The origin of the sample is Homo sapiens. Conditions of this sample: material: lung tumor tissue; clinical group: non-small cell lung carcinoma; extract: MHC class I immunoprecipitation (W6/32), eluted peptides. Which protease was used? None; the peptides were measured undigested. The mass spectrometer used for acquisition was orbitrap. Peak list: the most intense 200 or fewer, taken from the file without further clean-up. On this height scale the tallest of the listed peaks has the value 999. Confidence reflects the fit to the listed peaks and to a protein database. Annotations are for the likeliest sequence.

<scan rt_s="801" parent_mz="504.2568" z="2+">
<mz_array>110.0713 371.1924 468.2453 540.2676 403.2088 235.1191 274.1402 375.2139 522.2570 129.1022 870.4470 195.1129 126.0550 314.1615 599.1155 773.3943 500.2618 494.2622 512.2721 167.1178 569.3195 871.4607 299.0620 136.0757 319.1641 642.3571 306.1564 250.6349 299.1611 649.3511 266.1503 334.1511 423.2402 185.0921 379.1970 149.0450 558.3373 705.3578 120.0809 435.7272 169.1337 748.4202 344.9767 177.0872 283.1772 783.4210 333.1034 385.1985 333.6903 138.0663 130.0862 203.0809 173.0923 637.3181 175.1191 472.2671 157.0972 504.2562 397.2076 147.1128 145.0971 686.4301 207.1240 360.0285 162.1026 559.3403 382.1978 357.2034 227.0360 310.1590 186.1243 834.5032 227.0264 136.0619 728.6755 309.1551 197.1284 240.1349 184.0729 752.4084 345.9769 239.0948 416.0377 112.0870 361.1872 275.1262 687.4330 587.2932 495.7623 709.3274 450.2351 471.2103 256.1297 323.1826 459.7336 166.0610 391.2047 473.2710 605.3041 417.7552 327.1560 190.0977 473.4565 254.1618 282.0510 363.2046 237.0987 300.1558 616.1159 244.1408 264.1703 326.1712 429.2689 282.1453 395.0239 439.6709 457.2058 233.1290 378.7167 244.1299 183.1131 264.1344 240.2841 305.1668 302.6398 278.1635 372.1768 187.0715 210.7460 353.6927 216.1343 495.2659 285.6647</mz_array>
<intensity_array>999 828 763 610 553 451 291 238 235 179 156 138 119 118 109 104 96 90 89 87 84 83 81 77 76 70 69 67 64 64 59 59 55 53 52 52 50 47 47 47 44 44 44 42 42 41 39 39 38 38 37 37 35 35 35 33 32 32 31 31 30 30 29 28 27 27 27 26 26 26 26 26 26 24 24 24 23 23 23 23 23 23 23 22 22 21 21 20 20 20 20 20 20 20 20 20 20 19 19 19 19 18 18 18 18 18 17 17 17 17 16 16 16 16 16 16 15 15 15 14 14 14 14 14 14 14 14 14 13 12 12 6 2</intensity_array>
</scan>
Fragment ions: {"177.0872": "y2 +SA", "274.1402": "y3 +P", "371.1924": "y4 +P", "468.2453": "y5 +P", "605.3041": "y6 +H", "773.3943": "y8 +PA", "870.4470": "y9 +P", "435.7272": "y9++", "235.1191": "b2 +HP", "403.2088": "b4 +PA", "540.2676": "b5 +H", "637.3181": "b6 +P", "319.1641": "b6++", "459.7336": "b9++ +PPS", "256.1297": "y3-H2O", "450.2351": "y5-H2O", "587.2932": "y6-H2O", "314.1615": "b3-H2O", "385.1985": "b4-H2O", "522.2570": "b5-H2O", "310.1590": "b6-H2O++", "207.1240": "a2", "375.2139": "a4", "512.2721": "a5", "504.2562": "precursor++", "157.0972": "internal-PS-CO", "167.1178": "internal-PP-CO", "185.0921": "internal-PS", "195.1129": "internal-PP", "264.1344": "internal-PPS-H2O", "266.1503": "internal-PPA", "282.1453": "internal-PPS", "306.1564": "internal-PAH", "379.1970": "internal-PPPS", "500.2618": "internal-PPAHP", "110.0713": "imm H"}
Candidate: HPPAHPPPSA
Match confidence: 0.99
Molecular formula: C46H66N14O12 | Error: +0.6 ppm | Explained intensity: 67% | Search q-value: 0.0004 | Protein: Coiled-coil-helix-coiled-coil-helix domain-containing protein 10, mitochondrial (CHCHD10, Q8WYQ3) | Location: 22-31 | Organism: Homo sapiens | Order not shown by the fragments: P3-A4